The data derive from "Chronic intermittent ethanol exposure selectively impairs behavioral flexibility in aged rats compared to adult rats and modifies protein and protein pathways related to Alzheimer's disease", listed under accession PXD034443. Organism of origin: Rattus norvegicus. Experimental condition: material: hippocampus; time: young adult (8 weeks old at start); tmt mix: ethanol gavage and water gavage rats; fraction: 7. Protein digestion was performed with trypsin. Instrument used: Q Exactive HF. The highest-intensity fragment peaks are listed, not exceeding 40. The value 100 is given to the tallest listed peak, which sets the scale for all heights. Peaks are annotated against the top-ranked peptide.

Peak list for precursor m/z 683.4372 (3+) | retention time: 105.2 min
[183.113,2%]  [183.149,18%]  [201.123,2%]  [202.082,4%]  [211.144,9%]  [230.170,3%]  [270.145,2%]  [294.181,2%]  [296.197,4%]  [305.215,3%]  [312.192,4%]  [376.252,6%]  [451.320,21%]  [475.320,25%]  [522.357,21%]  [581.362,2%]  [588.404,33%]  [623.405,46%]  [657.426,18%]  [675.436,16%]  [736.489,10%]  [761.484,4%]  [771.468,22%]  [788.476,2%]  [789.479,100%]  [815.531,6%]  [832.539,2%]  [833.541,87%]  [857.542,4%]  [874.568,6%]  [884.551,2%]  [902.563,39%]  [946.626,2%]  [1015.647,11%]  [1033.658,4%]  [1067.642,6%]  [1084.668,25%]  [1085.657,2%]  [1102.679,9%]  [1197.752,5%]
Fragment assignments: b5 = 789.479; y5 = 833.541; y3 = 623.405; b6 = 902.563; b3 = 588.404; b8-H2O = 1084.668; b2 = 475.320; b5-H2O = 771.468; y1 = 451.320; y2 = 522.357; internal-LP-CO = 183.149; b4-H2O = 657.426; b4 = 675.436; b7 = 1015.647; y4 = 736.489; b8 = 1102.679; internal-LP = 211.144; a6 = 874.568; y5-H2O = 815.531; b1 = 376.252; b9-H2O = 1197.752; y7 = 1033.658; internal-SN = 202.082; a5 = 761.484; internal-PIT = 312.192; cleaved tag = 305.215; internal-IS = 201.123; b6-H2O = 884.551; y6 = 946.626; internal-PIT-H2O = 294.181; internal-IS-H2O = 183.113; b8-NH3 = 1085.657
Likeliest peptide: (+304.21)-AVISNILSLPITAK(+304.21) (prob. 99%)
Calculated mass: 2047.2902 Da; Error: -0.2 ppm; Intensity explained: 96%; Source protein: Tenascin-R (Tnr, Q05546); Protein's organism: Rattus norvegicus; Precursor neutral mass: 2047.290 Da; Peptide ends: one end was not made by the enzyme